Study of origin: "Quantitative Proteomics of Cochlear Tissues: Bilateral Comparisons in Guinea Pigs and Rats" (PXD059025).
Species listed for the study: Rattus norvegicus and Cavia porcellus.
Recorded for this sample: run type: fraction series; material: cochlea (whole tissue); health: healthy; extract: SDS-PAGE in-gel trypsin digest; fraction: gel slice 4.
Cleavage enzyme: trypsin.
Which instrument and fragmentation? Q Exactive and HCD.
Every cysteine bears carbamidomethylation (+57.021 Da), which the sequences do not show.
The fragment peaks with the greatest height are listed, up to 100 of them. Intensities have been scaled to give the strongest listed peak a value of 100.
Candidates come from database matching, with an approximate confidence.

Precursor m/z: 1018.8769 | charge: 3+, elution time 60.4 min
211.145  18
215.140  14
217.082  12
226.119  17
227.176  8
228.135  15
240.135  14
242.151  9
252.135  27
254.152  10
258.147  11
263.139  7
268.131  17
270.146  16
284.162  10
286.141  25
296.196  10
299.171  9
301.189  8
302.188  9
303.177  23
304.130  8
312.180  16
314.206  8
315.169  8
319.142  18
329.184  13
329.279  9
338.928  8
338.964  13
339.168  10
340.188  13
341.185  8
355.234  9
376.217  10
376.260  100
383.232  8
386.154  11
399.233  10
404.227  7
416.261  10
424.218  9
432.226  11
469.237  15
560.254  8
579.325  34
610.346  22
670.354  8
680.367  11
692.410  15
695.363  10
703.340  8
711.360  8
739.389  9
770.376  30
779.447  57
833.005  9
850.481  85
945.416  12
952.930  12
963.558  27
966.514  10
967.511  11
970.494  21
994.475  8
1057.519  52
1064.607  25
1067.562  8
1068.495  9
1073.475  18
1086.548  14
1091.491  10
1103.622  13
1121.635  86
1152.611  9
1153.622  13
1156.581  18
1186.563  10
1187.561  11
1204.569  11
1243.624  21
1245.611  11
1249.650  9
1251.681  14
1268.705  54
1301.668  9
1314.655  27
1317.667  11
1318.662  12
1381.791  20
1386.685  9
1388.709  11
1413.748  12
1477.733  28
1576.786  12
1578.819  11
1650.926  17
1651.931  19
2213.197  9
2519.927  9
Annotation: 215.14 b2; 242.15 GAI internal; 252.14 PTA-H2O internal; 268.13 SPT-H2O internal; 270.15 PTA internal; 284.16 b3-H2O; 286.14 SPT internal; 296.20 ILS-H2O internal; 303.18 y3; 314.21 ILS internal; 329.18 SGAI internal; 355.23 GAIL internal; 383.23 PTAL internal; 399.23 y4-NH3; 416.26 y4; 560.25 b5; 579.33 y5; 692.41 y6; 779.45 y7; 850.48 y8; 945.42 b10-H2O; 963.56 y9; 1064.61 y10; 1073.48 b12-H2O; 1091.49 b12; 1103.62 y11-H2O; 1121.64 y11; 1186.56 b13-H2O; 1187.56 b13-H2O iso1; 1204.57 b13; 1251.68 y12-NH3; 1268.71 y12; 1317.67 b14; 1318.66 b14 iso1; 1381.79 y13; 1386.69 b15-H2O; 1650.93 y16; 1651.93 y16 iso1
Top candidate: TLSEEGSTASGAILSPTALFGTLASLYLGAR [99%]
Elemental formula: C135H220N34O46
Monoisotopic mass: 3053.5921 Da
Mass error: +5.5 ppm
Matched intensity: 47%
Bonds covered: 17 of 30
Protein match: Angiotensinogen (AGT, A0A286X772)
Taxon: Cavia porcellus